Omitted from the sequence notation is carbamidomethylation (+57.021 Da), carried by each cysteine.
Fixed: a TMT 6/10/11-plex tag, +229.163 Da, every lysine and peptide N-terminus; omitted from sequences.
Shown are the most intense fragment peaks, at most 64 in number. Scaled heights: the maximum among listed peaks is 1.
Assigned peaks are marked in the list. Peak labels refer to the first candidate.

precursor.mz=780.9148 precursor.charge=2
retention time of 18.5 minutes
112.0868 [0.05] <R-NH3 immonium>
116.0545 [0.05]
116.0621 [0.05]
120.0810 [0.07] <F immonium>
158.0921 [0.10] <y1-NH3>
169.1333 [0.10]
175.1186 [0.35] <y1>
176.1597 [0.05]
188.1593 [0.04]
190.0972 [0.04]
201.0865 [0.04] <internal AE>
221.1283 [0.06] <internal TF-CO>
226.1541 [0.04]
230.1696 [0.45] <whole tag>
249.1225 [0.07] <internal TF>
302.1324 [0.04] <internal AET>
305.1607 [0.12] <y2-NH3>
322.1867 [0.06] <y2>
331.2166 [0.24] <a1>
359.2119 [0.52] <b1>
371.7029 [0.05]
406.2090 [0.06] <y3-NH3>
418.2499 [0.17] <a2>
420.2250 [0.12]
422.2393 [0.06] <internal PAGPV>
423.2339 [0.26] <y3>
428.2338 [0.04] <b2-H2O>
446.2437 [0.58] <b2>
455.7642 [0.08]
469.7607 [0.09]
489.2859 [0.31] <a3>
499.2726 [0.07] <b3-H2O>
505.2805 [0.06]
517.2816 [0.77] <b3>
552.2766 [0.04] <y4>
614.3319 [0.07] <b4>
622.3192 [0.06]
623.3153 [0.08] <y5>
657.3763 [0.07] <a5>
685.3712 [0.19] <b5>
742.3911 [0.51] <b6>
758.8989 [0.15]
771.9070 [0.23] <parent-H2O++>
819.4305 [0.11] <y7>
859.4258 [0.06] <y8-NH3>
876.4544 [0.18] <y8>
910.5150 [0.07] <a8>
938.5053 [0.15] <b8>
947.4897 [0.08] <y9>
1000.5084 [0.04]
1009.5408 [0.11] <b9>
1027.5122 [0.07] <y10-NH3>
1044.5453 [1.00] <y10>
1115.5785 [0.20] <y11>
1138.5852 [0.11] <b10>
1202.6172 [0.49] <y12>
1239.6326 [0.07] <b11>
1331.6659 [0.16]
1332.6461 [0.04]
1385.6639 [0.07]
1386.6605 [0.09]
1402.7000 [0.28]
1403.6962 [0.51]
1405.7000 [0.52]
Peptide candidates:
  ESAPAGPVAETFR - 0.99
Elemental formula: C66[13C]4H110N17[15N]O22 | Backbone bonds with an ion: 11 of 12 | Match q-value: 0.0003 | Source protein: Hydroxysteroid dehydrogenase-like protein 2 (HSDL2, A0A8V0XTZ1) | Protein positions: 326-338 | Organism: Gallus gallus | Observed mass: 1559.815 Da

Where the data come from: Organism: Gallus gallus. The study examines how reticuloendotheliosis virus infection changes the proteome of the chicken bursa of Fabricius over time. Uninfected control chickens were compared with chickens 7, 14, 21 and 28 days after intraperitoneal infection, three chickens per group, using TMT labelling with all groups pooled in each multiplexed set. Enzymatic digestion was performed using trypsin. The instrument in this experiment was Q Exactive Plus; ions were fragmented by HCD.